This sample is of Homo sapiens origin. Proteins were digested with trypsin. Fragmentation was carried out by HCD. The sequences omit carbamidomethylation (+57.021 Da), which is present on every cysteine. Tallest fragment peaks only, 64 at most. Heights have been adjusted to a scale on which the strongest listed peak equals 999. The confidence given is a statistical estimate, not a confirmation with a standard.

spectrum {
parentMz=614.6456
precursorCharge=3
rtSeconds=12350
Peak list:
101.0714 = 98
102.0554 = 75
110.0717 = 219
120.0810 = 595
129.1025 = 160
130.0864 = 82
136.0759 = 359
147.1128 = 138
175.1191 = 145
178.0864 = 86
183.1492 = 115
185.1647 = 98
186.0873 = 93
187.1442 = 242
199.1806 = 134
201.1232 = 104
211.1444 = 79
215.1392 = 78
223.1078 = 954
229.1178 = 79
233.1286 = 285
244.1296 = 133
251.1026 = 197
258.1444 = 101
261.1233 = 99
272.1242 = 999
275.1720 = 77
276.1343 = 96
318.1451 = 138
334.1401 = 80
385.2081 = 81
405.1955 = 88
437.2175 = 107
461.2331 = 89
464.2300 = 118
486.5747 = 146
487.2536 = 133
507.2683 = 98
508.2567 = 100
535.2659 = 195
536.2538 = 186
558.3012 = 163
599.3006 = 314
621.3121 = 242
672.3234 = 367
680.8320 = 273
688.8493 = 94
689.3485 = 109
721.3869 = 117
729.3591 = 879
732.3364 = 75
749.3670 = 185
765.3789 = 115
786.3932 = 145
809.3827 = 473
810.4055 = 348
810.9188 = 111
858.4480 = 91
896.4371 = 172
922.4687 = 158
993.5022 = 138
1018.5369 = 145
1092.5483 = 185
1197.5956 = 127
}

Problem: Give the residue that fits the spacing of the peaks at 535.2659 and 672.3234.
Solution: A difference of 137.0575 is observed; it matches histidine (H), residue mass 137.0589.

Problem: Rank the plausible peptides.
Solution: (carb)-DLLPYGFAIHHAGMTR
Estimated confidence: 99%

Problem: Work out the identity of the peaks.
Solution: 272.1242: b2 | 729.3591: y13^2+ | 120.0810: imm. F | 809.3827: y7 | 672.3234: y6 | 136.0759: imm. Y | 599.3006: y11^2+ | 233.1286: internal PY-CO | 680.8320: y12^2+ | 110.0717: imm. H | 535.2659: y5 | 536.2538: internal PYGFA | 922.4687: y8 | 486.5747: y13^3+ | 175.1191: y1 | 318.1451: internal PYG | 993.5022: y9 | 244.1296: a2 | 1197.5956: y11 | 464.2300: y4 | 183.1492: internal LP-CO | 261.1233: internal PY | 276.1343: internal GFA | 405.1955: y7^2+ | 385.2081: b3 | 211.1444: internal LP